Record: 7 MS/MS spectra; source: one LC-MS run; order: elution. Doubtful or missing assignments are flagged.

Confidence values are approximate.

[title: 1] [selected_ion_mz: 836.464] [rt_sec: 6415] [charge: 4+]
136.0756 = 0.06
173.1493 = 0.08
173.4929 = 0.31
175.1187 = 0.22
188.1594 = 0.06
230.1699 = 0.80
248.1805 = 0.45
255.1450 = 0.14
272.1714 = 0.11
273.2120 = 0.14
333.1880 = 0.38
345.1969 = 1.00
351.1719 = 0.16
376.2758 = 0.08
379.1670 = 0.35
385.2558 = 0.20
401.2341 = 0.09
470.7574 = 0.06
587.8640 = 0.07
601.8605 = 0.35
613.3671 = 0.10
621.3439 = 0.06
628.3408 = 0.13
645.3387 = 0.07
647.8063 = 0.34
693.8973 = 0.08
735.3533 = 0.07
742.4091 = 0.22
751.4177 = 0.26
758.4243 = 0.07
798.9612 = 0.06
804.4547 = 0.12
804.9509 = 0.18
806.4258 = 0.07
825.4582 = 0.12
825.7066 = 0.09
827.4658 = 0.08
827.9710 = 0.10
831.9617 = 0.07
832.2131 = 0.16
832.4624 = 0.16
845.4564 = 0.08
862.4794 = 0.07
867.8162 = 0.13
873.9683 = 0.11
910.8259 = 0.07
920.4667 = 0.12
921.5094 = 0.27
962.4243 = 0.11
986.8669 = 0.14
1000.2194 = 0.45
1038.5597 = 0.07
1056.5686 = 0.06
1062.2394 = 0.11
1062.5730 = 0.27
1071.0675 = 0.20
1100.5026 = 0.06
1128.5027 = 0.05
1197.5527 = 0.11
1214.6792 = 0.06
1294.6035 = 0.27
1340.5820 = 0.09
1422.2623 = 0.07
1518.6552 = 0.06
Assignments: 175.1187 y1; 272.1714 y2; 385.2558 y3; 613.3671 y5; 742.4091 y6; 798.9612 y12^2+; 827.4658 y13^2+; 921.5094 y15^2+; 1071.0675 y18^2+; 862.4794 y20^3+; 1000.2194 y25^3+; 345.1969 b1; 645.3387 b5; 758.4243 b6; 845.4564 b7; 601.8605 b8^2+; 693.8973 b10^2+; 751.4177 b11^2+; 873.9683 b14^2+; 867.8162 b20^3+; 910.8259 b21^3+; 986.8669 b23^3+; 255.1450 y2-NH3; 1056.5686 b18-NH3^2+; 831.9617 prec-H2O^4+; 832.2131 prec-NH3^4+; 230.1699 whole tag; 827.9710 y13^2+ iso1; 832.4624 prec-NH3^4+ iso1
Rank 1: [+229.1629]-N[+0.9840]AAGTISK[+229.1629]PSDSTGPITAK[+229.1629]DEVELPR (confident, 99%)
Measured neutral mass: 3341.827 Da

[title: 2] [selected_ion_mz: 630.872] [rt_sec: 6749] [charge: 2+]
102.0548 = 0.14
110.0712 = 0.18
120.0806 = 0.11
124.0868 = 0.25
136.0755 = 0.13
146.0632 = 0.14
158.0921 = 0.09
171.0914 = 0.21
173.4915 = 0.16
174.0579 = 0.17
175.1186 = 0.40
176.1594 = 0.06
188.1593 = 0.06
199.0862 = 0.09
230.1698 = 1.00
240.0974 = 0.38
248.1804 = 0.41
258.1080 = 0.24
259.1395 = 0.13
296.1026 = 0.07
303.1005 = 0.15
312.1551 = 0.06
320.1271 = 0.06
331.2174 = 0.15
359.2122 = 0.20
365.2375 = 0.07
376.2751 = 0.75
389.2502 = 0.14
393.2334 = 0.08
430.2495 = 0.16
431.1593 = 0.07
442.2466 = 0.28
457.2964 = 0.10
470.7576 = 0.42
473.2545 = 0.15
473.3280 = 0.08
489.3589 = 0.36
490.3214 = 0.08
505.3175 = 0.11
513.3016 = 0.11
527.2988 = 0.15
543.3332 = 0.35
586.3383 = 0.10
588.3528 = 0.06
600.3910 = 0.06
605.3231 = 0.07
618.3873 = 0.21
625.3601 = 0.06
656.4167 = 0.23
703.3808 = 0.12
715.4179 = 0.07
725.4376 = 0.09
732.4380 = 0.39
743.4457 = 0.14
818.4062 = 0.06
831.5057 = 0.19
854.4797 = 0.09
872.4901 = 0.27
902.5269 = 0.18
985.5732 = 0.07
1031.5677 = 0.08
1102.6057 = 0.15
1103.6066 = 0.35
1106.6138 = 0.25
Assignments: 175.1186 y1; 389.2502 y3; 605.3231 y5; 902.5269 y8; 359.2122 b1; 430.2495 b2; 543.3332 b3; 656.4167 b4; 743.4457 b5; 872.4901 b6; 985.5732 b7; 158.0921 y1-NH3; 259.1395 y2-NH3; 725.4376 b5-H2O; 854.4797 b6-H2O; 331.2174 a1; 102.0548 Imm-E; 230.1698 whole tag
Rank 1: [+229.1629]-EALISQ[+0.9840]LTR (confident, 99%)
Measured neutral mass: 1259.729 Da

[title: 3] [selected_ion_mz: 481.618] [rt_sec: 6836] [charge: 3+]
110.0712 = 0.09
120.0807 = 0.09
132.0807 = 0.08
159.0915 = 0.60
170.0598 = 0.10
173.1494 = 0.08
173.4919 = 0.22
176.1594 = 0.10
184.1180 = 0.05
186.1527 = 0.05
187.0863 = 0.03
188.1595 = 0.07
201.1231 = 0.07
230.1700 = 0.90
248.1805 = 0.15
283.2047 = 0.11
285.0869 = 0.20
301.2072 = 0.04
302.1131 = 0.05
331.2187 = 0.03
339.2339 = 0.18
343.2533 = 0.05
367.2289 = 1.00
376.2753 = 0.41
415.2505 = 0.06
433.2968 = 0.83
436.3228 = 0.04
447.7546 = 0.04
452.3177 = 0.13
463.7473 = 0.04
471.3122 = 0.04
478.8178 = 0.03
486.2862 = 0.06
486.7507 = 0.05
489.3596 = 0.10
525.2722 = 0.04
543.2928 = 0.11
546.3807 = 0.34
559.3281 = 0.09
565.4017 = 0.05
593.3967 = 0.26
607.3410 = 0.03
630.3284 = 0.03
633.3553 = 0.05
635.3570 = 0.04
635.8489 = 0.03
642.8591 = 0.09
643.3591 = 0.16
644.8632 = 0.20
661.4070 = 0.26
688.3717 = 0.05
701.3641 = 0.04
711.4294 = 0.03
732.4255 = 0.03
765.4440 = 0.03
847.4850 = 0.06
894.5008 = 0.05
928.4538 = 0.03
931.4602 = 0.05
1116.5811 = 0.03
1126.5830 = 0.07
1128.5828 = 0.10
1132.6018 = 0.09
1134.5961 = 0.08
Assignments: 376.2753 y1; 489.3596 y2; 301.2072 b1; 415.2505 b2; 486.2862 b3; 633.3553 b4; 732.4255 b5; 120.0807 Imm-F; 230.1700 whole tag
Rank 1: [+229.1629]-ANAFVAELK[+229.1629] plus a sodium ion in place of a proton (+21.982 Da), site not determined (tentative, 40%)
Measured neutral mass: 1441.832 Da

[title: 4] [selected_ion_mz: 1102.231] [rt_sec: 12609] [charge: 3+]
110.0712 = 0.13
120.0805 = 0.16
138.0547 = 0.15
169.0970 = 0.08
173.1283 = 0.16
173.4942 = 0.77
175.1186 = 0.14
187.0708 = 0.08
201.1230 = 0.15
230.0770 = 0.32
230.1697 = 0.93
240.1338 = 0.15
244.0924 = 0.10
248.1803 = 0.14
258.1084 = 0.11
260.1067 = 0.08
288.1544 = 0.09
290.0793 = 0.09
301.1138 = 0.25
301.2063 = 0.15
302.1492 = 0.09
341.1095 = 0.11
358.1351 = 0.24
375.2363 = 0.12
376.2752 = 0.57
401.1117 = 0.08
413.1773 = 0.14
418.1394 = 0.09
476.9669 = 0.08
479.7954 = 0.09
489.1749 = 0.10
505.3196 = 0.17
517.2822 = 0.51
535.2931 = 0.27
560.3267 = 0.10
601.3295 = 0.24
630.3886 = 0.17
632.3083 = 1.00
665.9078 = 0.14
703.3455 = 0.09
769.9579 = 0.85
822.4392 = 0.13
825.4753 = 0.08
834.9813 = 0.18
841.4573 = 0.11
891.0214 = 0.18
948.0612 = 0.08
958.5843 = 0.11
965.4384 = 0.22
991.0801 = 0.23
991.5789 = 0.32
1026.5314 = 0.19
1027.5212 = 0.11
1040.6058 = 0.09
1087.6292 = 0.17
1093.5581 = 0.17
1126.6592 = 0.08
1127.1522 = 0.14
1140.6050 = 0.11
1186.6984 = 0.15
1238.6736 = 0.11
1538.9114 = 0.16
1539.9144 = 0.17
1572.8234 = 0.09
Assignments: 175.1186 y1; 375.2363 y3; 601.3295 y5; 958.5843 y6; 479.7954 y6^2+; 1087.6292 y7; 1186.6984 y8; 1538.9114 y12; 769.9579 y12^2+; 891.0214 y14^2+; 991.0801 y16^2+; 1040.6058 y17^2+; 1126.6592 y19^2+; 230.0770 b2; 301.1138 b3; 358.1351 b4; 489.1749 b5; 825.4753 y13-H2O^2+; 341.1095 b4-NH3; 240.1338 internal-PAA; 244.0924 internal-DAG; 260.1067 internal-AGM; 288.1544 internal-TVS; 418.1394 internal-QEC[+57.0215]; 120.0805 Imm-F; 230.1697 whole tag; 991.5789 y16^2+ iso1; 1127.1522 y19^2+ iso1; 1539.9144 y12 iso1
Rank 1: NDAGMQEC[+57.0215]FATVSILEPAAIVEK[+229.1629]PESIR (confident, 99%)
Protein's organism: Sus scrofa
Measured neutral mass: 3303.671 Da

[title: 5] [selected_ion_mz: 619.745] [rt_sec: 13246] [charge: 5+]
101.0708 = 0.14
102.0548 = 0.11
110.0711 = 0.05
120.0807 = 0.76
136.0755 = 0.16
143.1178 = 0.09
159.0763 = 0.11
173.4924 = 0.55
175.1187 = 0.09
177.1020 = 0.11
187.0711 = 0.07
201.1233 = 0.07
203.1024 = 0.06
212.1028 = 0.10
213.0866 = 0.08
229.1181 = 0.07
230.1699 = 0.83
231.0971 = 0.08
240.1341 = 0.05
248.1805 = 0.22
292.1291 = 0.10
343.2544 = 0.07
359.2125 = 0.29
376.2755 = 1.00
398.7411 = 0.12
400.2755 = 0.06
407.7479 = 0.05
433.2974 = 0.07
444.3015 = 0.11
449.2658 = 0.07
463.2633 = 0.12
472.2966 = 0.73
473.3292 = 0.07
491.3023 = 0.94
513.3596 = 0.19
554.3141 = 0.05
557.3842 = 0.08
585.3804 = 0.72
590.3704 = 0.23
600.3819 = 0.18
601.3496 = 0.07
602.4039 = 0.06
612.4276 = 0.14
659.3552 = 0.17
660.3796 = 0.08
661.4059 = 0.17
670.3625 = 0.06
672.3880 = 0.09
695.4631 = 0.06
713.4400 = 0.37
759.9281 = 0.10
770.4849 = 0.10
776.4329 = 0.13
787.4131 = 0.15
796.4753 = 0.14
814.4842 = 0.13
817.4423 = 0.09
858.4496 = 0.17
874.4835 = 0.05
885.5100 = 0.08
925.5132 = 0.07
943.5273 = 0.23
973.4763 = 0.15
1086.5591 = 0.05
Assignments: 376.2755 y1; 491.3023 y2; 590.3704 y3; 661.4059 y4; 776.4329 y5; 660.3796 y8^2+; 759.9281 y10^2+; 817.4423 y11^2+; 359.2125 b1; 472.2966 b2; 585.3804 b3; 713.4400 b4; 814.4842 b5; 943.5273 b6; 796.4753 b5-H2O; 925.5132 b6-H2O; 444.3015 a2; 557.3842 a3; 159.0763 internal-DA-CO; 187.0711 internal-DA; 201.1233 internal-LS; 203.1024 internal-TE-CO; 213.0866 internal-TE-H2O; 229.1181 internal-LD; 231.0971 internal-TE; 292.1291 internal-SGF; 601.3496 internal-QK[+229.1629]D; 659.3552 internal-K[+229.1629]DAD; 672.3880 internal-DAQK[+229.1629]; 101.0708 Imm-Q; 102.0548 Imm-E; 120.0807 Imm-F; 230.1699 whole tag
Rank 1: [+229.1629]-ELLQTELSGFLDAQK[+229.1629]DADAVDK[+229.1629] as its M+1 isotope (confident, 99%)
Measured neutral mass: 3093.689 Da (M+1 peak)

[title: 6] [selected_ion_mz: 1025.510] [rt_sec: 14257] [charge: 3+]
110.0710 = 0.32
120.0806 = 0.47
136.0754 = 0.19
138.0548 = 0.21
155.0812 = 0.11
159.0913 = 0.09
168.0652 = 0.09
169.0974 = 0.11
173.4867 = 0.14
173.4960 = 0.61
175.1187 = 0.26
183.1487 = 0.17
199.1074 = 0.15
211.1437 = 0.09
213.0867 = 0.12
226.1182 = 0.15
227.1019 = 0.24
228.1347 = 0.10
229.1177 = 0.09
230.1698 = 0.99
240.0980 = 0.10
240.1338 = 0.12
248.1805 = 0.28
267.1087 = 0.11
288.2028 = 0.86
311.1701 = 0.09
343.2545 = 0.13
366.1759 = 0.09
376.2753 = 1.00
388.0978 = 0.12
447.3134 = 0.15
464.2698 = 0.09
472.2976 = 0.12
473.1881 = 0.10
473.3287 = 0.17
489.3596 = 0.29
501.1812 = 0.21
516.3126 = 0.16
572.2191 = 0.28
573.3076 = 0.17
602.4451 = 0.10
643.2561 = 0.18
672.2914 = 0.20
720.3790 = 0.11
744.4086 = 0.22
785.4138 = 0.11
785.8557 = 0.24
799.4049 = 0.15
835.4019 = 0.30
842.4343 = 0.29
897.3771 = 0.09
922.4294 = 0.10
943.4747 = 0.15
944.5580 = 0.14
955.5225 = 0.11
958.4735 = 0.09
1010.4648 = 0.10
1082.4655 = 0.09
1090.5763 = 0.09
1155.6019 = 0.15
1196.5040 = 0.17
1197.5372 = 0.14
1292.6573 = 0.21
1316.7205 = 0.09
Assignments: 175.1187 y1; 288.2028 y2; 516.3126 y4; 785.4138 y7; 842.4343 y8; 955.5225 y9; 1155.6019 y11; 1292.6573 y12; 573.3076 b2; 720.3790 b3; 835.4019 b4; 922.4294 b5; 1082.4655 b6; 1196.5040 b7; 672.2914 b8^2+; 785.8557 b10^2+; 366.1759 internal-VHE; 110.0710 Imm-H; 120.0806 Imm-F; 230.1698 whole tag
Rank 1: [+229.1629]-DK[+100.0160]FDSC[+57.0215]NFNLIVHEAIGPGDLDLR (fairly confident, 90%)
Measured neutral mass: 3073.508 Da

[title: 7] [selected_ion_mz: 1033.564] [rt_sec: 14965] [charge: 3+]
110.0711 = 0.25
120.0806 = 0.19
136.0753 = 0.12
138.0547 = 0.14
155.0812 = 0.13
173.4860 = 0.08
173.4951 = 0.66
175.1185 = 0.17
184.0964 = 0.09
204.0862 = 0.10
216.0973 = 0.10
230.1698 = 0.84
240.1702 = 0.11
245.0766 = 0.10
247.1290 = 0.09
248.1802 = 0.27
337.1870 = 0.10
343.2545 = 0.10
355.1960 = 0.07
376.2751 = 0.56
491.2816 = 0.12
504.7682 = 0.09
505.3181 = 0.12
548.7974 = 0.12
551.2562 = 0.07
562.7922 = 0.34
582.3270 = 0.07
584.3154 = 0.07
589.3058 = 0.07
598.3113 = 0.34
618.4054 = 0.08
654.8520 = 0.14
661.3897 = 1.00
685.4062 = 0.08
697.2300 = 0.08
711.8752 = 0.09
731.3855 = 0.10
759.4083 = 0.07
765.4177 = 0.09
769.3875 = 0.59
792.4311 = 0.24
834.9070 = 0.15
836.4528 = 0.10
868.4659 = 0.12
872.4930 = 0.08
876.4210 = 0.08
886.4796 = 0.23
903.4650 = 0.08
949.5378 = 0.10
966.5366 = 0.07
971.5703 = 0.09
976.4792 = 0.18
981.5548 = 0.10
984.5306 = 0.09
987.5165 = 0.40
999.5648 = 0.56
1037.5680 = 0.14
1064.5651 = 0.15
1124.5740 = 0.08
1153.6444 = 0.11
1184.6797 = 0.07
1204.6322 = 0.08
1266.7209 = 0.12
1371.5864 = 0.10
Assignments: 376.2751 y1; 661.3897 y4; 792.4311 y5; 1204.6322 y9; 759.4083 y12^2+; 685.4062 b5; 886.4796 b8; 999.5648 b9; 1153.6444 b11; 1266.7209 b12; 903.4650 y6-NH3; 868.4659 b8-H2O; 981.5548 b9-H2O; 971.5703 a9; 355.1960 internal-GSLP; 582.3270 internal-PGISVQ; 230.1698 whole tag
Rank 1: [+229.1629]-GPTTVGGSLPGISVQALEGNLQMPGMK[+229.1629] as its M+1 isotope (fairly confident, 90%)
Measured neutral mass: 3097.670 Da (M+1 peak)

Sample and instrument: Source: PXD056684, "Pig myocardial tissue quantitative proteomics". The biological material was derived from Sus scrofa domesticus. Sample details: strain: Large White; material: myocardial tissue. Digest: trypsin. Acquired on Orbitrap Fusion with HCD.